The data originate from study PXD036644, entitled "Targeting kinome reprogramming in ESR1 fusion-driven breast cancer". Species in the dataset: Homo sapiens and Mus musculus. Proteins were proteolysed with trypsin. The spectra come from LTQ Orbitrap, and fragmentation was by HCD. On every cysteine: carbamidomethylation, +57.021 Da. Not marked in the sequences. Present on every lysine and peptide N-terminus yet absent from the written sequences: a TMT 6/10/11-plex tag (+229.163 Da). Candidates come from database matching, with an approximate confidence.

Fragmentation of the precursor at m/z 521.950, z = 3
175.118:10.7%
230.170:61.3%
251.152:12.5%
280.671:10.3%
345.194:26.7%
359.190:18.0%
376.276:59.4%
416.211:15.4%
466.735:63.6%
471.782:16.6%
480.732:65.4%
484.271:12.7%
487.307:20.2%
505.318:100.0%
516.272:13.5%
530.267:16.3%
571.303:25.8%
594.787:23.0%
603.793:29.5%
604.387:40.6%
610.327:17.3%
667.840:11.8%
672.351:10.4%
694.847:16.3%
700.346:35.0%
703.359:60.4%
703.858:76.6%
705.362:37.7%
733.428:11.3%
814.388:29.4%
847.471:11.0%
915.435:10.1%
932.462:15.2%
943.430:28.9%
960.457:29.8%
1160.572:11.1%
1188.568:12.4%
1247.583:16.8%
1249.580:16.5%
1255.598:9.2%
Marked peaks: 376.276 = y1, 505.318 = y2, 604.387 = y3, 733.428 = y4, 847.471 = y5, 610.327 = y8^2, 345.194 = b1, 251.152 = b2^2, 359.190 = b4^2, 416.211 = b5^2, 960.457 = b6, 480.732 = b6^2, 530.267 = b7^2, 1188.568 = b8, 594.787 = b8^2, 487.307 = y2-H2O, 484.271 = b2-NH3, 571.303 = b3-NH3, 700.346 = b4-NH3, 814.388 = b5-NH3, 943.430 = b6-NH3, 932.462 = a6, 1160.572 = a8, 516.272 = precursor-NH3^3, 230.170 = cleaved tag
What it could be:
  DRSENEVEK - almost certain, 99%
Chemical formula: C59[13C]8H112N16[15N]2O24 | Theoretical neutral mass: 1562.8306 Da | Matched intensity: 64% | Cleavages seen: 7 of 8 | Source protein: Maestro heat-like repeat-containing protein family member 1 (MROH1, Q8NDA8) | Location: 727-735 | Protein's organism: Homo sapiens | Observed mass: 1562.828 Da | Residues the ladder does not order: S3-E4